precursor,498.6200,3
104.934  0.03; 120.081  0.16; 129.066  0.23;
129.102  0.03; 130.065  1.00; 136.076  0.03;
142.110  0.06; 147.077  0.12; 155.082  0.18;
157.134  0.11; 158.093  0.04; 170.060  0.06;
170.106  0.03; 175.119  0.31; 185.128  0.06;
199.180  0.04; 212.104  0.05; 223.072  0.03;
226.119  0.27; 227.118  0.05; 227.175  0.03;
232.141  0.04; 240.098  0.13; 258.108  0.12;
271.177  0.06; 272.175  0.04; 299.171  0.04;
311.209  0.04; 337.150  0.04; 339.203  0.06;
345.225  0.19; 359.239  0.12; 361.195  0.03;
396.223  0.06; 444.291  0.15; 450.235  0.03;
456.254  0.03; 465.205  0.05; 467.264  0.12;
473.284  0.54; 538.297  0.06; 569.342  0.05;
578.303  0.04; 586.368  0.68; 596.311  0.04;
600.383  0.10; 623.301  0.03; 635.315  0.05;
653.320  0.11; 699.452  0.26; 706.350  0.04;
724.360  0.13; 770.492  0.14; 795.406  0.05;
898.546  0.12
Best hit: EQPGALGAALLNALR
Est. probability: 99%
PTMs: none
Elemental formula: C65H112N20O20
Monoisotopic mass: 1492.8362 Da
Cleavages seen: 9 of 14
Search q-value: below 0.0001
From protein: Small ribosomal subunit protein bS1 (Pden_4458, A1BAH8)
Protein's organism: Paracoccus denitrificans
Neutral mass: 1492.838 Da
Residues the ladder does not order: E1-Q2, P3-L6, A13-L14
Identified fragments: 129.07 (internal-GA) | 155.08 (internal-PG) | 157.13 (internal-AL-CO) | 158.09 (y1-NH3) | 175.12 (y1) | 185.13 (internal-AL) | 199.18 (internal-LL-CO) | 226.12 (internal-QP) | 227.18 (internal-LL) | 240.10 (b2-H2O) | 258.11 (b2) | 271.18 (y2-NH3) | 299.17 (internal-LNA) | 337.15 (b3-H2O) | 339.20 (internal-PGAL) | 359.24 (y3) | 396.22 (internal-PGALG) | 456.25 (y4-NH3) | 465.21 (b5-H2O) | 467.26 (internal-PGALGA) | 473.28 (y4) | 569.34 (y5-NH3) | 578.30 (b6-H2O) | 586.37 (y5) | 596.31 (b6) | 635.32 (b7-H2O) | 653.32 (b7) | 699.45 (y6) | 706.35 (b8-H2O) | 724.36 (b8) | 770.49 (y7) | 795.41 (b9) | 898.55 (y9)

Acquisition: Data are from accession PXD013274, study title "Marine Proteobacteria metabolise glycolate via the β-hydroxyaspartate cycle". Sample origin: Paracoccus denitrificans PD1222. Sample details: strain: PD1222; material: cells; time: mid-exponential phase; extract: SDS lysate, tryptic peptides (SP3). Peptides were produced with trypsin as the protease. The instrument in this experiment was Q Exactive.